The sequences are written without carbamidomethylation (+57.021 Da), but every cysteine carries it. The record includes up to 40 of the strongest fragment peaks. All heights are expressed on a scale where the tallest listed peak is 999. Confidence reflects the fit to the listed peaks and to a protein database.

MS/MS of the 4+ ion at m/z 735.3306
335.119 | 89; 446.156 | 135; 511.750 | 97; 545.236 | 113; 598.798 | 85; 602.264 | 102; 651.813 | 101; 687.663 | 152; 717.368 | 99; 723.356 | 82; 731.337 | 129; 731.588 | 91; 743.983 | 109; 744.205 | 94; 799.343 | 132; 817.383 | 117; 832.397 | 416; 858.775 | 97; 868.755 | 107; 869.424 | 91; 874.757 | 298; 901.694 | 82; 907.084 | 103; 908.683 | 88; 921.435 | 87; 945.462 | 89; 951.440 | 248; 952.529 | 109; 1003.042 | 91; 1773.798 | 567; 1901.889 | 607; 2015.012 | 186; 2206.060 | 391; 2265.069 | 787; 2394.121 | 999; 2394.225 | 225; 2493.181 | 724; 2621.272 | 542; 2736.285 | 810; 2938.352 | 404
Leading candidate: SDDQVESYIKPSYGRSEEQEEGSYR
Chance of being right: 0.90
PTMs: none; Chemical formula: C123H184N34O50; Monoisotopic mass: 2937.2901 Da; Intensity explained: 60%; Backbone bonds with an ion: 7 of 24; Species: Arabidopsis thaliana; Observed mass: 2937.293 Da; Residues whose order the peaks leave open: S1-D2, S7-I9, P11-R25
What each peak is: 446.16 is b4, 545.24 is b5, 951.44 is y16²⁺, 1773.80 is y15, 1901.89 is y16, 2265.07 is y19, 2394.12 is y20, 2493.18 is y21, 2621.27 is y22, 2736.29 is y23, 2938.35 is prec

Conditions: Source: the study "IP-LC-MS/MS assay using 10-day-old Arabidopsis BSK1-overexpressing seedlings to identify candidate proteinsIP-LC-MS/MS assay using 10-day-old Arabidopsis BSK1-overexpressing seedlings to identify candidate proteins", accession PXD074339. Source species: Arabidopsis thaliana. Experimental condition: material: seedlings; time: 10 days; extract: anti-GFP immunoprecipitation. Proteolysis was carried out with trypsin. Note that the data were acquired on timsTOF Pro with CID fragmentation.